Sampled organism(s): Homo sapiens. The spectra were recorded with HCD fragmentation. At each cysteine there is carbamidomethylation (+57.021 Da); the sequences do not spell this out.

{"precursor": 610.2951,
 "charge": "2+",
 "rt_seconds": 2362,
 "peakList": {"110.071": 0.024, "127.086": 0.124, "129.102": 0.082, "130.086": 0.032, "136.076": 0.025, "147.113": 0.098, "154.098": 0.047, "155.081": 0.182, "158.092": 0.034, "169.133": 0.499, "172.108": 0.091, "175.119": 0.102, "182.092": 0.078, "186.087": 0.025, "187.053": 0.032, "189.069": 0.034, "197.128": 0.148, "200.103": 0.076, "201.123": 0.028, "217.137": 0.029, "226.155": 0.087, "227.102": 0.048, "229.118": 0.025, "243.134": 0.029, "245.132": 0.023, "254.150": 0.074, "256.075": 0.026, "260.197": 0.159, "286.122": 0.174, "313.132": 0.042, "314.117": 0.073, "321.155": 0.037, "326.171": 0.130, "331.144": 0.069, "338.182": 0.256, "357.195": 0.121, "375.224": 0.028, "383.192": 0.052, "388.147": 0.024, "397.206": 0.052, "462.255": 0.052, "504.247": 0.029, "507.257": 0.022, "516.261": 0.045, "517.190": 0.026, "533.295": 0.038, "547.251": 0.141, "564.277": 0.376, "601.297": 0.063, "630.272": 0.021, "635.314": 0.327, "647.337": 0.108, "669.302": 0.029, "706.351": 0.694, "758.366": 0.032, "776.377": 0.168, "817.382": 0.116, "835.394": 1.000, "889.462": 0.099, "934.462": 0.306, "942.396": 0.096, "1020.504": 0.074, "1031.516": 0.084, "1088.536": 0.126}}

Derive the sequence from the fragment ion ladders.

The 2+ precursor at m/z 610.2951 corresponds to a neutral mass of 1218.576 Da.

We read the y series from the C-terminus, starting from water plus a proton (19.018):
y1 175.119: +156.101 = R
y2 338.182: +163.063 = Y
y4 564.277: +226.095 = a mass that would fit E + P
y5 635.314: +71.037 = A
y6 706.351: +71.037 = A
y7 835.394: +129.043 = E
y8 934.462: +99.068 = V
y9 1031.516: +97.054 = P
y10 1088.536: +57.020 = G
Step from the final y ion to the whole peptide (MH+): 131.05 = M

Stepping through the b ions from the N-terminus, beginning from a proton (1.007):
b2 189.069: +188.062 = a mass that would fit G + M, or S + T
b3 286.122: +97.053 = P

Sequence with mass gaps: MGPVEAA[226.095]YR.

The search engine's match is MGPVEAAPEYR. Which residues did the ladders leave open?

- PE: calculated 226.095, observed 226.095
The whole peptide comes to 1218.570 Da, against 1218.576 measured.

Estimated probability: 0.99
Identified fragments: 175.119 y1, 338.182 y2, 564.277 y4, 635.314 y5, 706.351 y6, 835.394 y7, 934.462 y8, 1031.516 y9, 516.261 y9²⁺, 1088.536 y10, 189.069 b2, 286.122 b3, 158.092 y1-NH3, 321.155 y2-NH3, 547.251 y4-NH3, 817.382 y7-H2O, 507.257 y9-H2O²⁺, 127.086 int GP-CO, 155.081 int GP, 169.133 int PV-CO, 197.128 int PV, 201.123 int VE-CO, 227.102 int PE, 229.118 int VE, 254.150 int GPV, 326.171 int PVE, 383.192 int GPVE, 397.206 int PVEA, 136.076 Y immonium